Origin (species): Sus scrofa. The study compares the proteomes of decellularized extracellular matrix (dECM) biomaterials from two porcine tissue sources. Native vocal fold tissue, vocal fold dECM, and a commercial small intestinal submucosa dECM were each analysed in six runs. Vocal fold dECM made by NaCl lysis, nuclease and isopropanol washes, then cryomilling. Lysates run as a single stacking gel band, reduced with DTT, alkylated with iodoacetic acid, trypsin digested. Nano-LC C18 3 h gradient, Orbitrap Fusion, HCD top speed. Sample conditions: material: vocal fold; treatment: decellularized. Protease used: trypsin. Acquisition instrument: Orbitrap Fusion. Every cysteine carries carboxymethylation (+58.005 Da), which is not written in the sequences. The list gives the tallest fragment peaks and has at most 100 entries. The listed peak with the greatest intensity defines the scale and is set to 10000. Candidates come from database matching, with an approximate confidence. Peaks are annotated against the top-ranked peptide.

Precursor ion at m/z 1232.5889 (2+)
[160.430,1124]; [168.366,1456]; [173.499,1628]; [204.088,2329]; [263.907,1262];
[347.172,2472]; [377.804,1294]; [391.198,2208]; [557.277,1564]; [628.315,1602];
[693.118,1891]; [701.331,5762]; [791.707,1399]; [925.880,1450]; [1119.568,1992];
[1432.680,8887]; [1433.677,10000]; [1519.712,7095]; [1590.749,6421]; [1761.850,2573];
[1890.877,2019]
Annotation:
m/z 347.172: b_4
m/z 391.198: y_3
m/z 557.277: b_6-H2O
m/z 701.331: y_5
m/z 1432.680: y_12
m/z 1433.677: y_12 M+1
m/z 1519.712: y_13
m/z 1590.749: y_14
Putative peptide: AGFALDEGLASPTDAFTVFYSER
Conf.: 0.90
Modifications: none; Formula: C112H162N26O37; Precursor error: +1.6 ppm; Neutral mass: 2463.163 Da; Order not fixed by the main ion series: A1-A4, L5-L9, P12-V18, F19-Y20, S21-R23